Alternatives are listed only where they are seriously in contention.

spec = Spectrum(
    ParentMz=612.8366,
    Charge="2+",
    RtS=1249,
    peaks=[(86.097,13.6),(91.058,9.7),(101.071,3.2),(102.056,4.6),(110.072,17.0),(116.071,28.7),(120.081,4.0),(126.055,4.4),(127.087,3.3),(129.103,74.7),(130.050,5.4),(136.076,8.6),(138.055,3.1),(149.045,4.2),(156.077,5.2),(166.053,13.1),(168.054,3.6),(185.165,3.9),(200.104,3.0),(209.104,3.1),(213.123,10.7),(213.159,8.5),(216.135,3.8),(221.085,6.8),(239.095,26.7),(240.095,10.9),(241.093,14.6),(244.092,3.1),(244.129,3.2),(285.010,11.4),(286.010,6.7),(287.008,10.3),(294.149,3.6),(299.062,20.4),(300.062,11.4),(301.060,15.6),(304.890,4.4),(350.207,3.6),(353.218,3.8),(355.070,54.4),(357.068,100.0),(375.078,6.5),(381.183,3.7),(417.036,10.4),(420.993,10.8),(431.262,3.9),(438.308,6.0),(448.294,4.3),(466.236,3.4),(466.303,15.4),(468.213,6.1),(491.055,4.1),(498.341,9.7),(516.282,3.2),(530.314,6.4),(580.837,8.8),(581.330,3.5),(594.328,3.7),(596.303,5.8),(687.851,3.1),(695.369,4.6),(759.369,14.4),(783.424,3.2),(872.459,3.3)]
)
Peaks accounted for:
y1 +M[Oxidation] 166.053
y2 +K 294.149
y3 +S 381.183
y4 +S 468.213
y5 +K 596.303
y6 +Y 759.369
y7 +I 872.459
b3 +[Gln->pyro-Glu]-QLK 353.218
b4 +I 466.303
b9^2+ 530.314
y1-CH4SO 102.056
y6-CH4SO 695.369
b4-H2O 448.294
a4 438.308
precursor-CH4SO^2+ 580.837
immonium L/I 86.097
immonium Q 101.071
immonium Y 136.076
Suggested sequence: [Gln->pyro-Glu]-QLKIYKSSKM[Oxidation]
Assignment confidence: 0.90
PTMs: cyclisation to pyroglutamate on the N-terminus and oxidation on M10; Molecular formula: C55H93N13O16S; Monoisotopic mass: 1223.6584 Da; Precursor error: +0.2 ppm; Backbone bonds with an ion: 7 of 9; Protein: Catalase (HERILL_LOCUS5383, A0A7R8UKG1); Residues: 496-505; Measured neutral mass: 1223.659 Da; Order taken from the database: Q1-K3

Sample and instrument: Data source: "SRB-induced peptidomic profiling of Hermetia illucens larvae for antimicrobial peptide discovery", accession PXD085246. The origin of the sample is Hermetia illucens. Sample details: material: whole larvae; time: fifth-instar larvae, 24 h after challenge; treatment: untreated control; extract: 8 M urea lysate, ultrafiltration filtrate (peptides). Digestion protocol: none (no protease). Instrument and fragmentation method: Q Exactive HF-X, HCD.